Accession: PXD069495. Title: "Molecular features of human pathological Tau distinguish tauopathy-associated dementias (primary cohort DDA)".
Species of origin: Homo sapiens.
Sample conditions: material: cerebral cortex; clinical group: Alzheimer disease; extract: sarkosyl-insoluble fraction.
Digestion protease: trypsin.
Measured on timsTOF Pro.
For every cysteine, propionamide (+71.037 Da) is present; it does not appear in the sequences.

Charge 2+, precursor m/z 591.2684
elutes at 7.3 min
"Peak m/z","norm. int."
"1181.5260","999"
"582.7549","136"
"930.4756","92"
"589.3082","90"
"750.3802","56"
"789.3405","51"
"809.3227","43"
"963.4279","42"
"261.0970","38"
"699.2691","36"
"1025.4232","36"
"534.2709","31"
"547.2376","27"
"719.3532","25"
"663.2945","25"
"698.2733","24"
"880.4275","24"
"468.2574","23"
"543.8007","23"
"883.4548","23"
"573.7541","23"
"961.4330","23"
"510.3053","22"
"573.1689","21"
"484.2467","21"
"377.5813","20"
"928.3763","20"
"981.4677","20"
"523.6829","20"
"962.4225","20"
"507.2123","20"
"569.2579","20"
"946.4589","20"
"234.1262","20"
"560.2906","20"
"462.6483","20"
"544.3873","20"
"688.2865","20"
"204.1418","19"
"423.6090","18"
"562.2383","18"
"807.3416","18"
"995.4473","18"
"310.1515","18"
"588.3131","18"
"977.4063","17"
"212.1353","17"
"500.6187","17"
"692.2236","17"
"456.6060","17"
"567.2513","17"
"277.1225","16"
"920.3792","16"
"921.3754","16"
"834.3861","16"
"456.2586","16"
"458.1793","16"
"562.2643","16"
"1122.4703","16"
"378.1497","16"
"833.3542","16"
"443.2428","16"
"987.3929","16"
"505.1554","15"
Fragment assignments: p+ = 1181.53 | p-NH3++ = 582.75 | b6+ = 789.34 | y6-H2O+ = 809.32 | y8+ = 1025.42 | y5+ = 698.27 | b4+ = 484.25 | y7+ = 928.38 | y4-NH3+ = 507.21 | b7+ = 920.38 | b7+ isotope = 921.38 | a4+ = 456.26
Suggested sequence: RPTECMMSR (0.90)
Modifications: only the fixed ones | Chemical formula: C45H80N16O15S3 | Error: +6.0 ppm | Explained intensity: 53% | Bonds covered: 5 of 8 | Protein: Protein FAM171A1 (FAM171A1, Q5VUB5) | Residues: 535-543 | Protein's organism: Homo sapiens | Measured neutral mass: 1180.522 Da | Order not fixed by the main ion series: T3-E4, C5-M6, S8-R9